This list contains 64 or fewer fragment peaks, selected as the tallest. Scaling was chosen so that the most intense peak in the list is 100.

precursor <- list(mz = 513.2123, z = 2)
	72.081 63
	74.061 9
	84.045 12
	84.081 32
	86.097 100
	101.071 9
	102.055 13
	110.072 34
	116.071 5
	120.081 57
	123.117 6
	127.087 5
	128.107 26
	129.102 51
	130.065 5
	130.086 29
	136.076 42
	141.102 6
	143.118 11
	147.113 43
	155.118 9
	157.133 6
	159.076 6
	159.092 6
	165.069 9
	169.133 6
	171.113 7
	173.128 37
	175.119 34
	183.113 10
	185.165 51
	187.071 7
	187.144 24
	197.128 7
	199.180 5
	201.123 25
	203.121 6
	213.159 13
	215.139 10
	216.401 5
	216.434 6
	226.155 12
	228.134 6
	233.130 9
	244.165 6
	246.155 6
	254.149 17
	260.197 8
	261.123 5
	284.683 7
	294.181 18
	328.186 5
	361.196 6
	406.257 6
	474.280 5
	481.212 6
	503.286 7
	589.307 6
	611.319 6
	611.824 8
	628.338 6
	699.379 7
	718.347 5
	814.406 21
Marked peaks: y1 at 175.119, y2 at 361.196, y3 at 474.280, y4 at 589.307, y5 at 718.347, p-CH4SO 2+ at 481.212, immonium E-H2O at 84.045, immonium L/I at 86.097, immonium E at 102.055, immonium W at 159.092
Ranking: {"M(+15.99)C(+57.02)EDLWR": 0.99}
Precursor error: -0.6 ppm; Backbone bonds with an ion: 5 of 6; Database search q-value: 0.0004; Protein: UDP-glucose 4-epimerase (Gale, Q8R059); Position in protein: 328-334; Organism: Mus musculus; Order not shown by the fragments: M1-C2

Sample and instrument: Species: Mus musculus. Conditions of this sample: strain: C57BL/6; material: jejunum enterocytes. Proteolysis: trypsin. Fragmentation by HCD.